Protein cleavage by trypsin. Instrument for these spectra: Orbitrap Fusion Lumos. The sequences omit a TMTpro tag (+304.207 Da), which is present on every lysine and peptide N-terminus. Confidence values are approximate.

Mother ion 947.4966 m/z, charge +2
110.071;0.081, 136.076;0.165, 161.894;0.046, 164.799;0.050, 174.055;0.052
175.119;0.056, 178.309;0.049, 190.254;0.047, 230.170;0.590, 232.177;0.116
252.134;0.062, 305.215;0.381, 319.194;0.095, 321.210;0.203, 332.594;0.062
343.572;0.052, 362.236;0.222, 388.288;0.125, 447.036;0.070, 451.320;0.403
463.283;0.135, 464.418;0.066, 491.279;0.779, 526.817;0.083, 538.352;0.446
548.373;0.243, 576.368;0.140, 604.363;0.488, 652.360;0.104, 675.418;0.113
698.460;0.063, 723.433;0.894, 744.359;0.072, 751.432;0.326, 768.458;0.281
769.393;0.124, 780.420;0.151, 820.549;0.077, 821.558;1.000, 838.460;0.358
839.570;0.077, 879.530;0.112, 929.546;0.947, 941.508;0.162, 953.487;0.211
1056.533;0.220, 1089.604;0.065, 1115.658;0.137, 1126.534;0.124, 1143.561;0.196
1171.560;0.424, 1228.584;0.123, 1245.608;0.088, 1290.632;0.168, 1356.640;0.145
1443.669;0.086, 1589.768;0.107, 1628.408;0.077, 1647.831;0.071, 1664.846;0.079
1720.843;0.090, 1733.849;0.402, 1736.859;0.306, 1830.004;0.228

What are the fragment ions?
y1 +K = 451.320; y2 +S = 538.352; y4 +GQ = 723.433; y5 +D = 838.460; y6 +D = 953.487; y7 +W[Trp->Kynurenin] = 1143.561; y8 +F = 1290.632; b1 +G = 362.236; b2 +E = 491.279; b3 +L = 604.363; b4 +F = 751.432; b5 +W[Trp->Kynurenin] = 941.508; b6 +D = 1056.533; b7 +D = 1171.560; b8 +G = 1228.584; b9 +Q = 1356.640; b10 +S = 1443.669; y7-NH3 = 1126.534; a2 = 463.283; a3 = 576.368; intact tag = 305.215

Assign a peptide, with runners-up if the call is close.
GELFW[Trp->Kynurenin]DDGQSK
Probability: 0.90

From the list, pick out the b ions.
b1, b2, b3, b4, b5, b6, b7, b8, b9 and b10.

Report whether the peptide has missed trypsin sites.
None.

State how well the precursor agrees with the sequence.
The calculated m/z equals 947.4955; accordingly, the error equals +1.1 ppm.